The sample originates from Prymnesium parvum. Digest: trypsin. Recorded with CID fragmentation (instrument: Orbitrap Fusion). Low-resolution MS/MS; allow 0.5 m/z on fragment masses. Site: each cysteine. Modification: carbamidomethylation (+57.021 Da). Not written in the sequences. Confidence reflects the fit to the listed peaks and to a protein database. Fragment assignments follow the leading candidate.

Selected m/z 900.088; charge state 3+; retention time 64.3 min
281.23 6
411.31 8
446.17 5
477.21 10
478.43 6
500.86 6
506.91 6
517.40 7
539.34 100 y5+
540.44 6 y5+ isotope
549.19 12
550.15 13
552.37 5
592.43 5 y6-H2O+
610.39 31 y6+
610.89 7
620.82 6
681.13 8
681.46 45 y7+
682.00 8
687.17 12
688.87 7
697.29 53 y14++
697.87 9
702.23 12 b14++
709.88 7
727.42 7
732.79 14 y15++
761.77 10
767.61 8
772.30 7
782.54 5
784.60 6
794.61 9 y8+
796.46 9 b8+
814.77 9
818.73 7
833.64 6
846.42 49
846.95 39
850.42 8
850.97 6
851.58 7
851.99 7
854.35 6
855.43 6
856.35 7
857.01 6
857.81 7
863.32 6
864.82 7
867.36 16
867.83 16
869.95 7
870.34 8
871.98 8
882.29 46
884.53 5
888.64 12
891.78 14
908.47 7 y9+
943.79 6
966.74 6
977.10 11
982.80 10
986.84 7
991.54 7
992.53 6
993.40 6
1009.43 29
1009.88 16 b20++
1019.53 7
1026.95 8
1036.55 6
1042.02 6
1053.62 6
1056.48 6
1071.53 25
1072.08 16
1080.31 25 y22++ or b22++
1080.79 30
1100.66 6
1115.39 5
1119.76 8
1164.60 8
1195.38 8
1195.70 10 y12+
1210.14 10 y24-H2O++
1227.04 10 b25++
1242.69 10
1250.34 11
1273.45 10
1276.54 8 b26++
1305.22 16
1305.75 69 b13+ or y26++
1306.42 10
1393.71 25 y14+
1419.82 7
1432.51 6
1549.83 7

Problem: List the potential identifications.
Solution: SSSYDAANHETAAPTDGDNLAAPPVVK (0.99)

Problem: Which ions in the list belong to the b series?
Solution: b8, b14, b20, b25 and b26.

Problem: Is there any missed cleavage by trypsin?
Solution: Zero missed sites.